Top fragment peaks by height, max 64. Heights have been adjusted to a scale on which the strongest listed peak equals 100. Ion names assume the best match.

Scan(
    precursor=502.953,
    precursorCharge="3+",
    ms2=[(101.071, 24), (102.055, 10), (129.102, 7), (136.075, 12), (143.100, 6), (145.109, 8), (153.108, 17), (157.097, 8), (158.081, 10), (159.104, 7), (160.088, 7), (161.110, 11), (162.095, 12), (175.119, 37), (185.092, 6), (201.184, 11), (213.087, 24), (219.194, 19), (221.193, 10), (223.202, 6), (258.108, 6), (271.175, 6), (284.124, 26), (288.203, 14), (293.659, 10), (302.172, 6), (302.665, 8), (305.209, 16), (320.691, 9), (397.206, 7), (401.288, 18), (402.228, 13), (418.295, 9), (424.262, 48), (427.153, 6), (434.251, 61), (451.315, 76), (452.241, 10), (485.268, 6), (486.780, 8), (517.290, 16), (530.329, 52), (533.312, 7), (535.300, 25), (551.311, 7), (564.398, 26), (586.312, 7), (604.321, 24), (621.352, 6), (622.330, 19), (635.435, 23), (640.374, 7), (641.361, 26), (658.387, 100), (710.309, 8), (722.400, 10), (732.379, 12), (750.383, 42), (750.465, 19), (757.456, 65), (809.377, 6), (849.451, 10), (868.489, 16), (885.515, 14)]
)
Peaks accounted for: 175.119 y1; 288.203 y2; 401.288 y3; 530.329 y4; 658.387 y5; 757.456 y6; 885.515 y7; 486.780 y8++; 434.251 b1; 535.300 b2; 622.330 b3; 750.383 b4; 849.451 b5; 271.175 y2-NH3; 640.374 y5-H2O; 641.361 y5-NH3; 320.691 y5-H2O++; 868.489 y7-NH3; 517.290 b2-H2O; 604.321 b3-H2O; 732.379 b4-H2O; 722.400 a4; 258.108 int(QE); 101.071 Q immonium; 102.055 E immonium
Leading candidate: [iTRAQ8plex]-ETSQVQEILR (99%)
Monoisotopic mass: 1505.8356 Da | Matched intensity: 54% | Protein's organism: Phaeodactylum tricornutum | Order taken from the database: none

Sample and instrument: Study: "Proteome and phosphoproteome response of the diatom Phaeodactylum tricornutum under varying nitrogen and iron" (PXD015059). Species sampled: Phaeodactylum tricornutum. The digestion used trypsin. These spectra were measured on LTQ Orbitrap Velos.